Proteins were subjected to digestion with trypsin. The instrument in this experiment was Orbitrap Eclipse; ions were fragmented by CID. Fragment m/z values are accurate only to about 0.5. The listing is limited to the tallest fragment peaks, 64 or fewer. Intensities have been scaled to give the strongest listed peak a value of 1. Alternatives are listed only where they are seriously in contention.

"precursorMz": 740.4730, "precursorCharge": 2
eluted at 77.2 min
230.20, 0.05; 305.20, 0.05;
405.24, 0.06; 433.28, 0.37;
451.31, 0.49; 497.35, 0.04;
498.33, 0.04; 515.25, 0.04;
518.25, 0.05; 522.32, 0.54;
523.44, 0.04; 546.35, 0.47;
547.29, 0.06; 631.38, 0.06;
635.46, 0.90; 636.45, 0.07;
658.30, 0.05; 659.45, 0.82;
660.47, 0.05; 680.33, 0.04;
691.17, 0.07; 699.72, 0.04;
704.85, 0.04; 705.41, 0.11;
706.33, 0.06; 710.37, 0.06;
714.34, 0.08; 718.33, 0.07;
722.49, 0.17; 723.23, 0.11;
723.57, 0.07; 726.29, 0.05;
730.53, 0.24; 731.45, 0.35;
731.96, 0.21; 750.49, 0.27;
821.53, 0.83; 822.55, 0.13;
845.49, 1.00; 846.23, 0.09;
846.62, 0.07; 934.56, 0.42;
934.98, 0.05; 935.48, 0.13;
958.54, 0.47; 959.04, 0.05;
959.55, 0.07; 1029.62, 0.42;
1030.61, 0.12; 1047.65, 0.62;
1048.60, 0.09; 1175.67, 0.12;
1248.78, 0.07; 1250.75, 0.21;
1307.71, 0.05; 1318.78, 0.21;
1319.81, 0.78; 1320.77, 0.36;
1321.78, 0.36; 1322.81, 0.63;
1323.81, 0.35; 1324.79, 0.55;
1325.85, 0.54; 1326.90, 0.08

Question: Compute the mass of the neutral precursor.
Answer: 1478.931 Da, found by subtracting 1.00728 from the m/z and multiplying the difference by 2.

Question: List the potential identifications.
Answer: (tmtpro)-QLIADIAK(tmtpro), probability 99%

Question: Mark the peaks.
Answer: a1 at 405.24, b1 at 433.28, y1 at 451.31, a2 at 518.25, y2 at 522.32, y2 iso1 at 523.44, b2 at 546.35, b2 iso1 at 547.29, a3 at 631.38, y3 at 635.46, y3 iso1 at 636.45, b3 at 659.45, b3 iso1 at 660.47, b4 at 730.53, parent-H2O++ at 731.45, y4 at 750.49, y5 at 821.53, y5 iso1 at 822.55, b5 at 845.49, y6 at 934.56, b6 at 958.54, b7 at 1029.62, y7 at 1047.65, y7 iso1 at 1048.60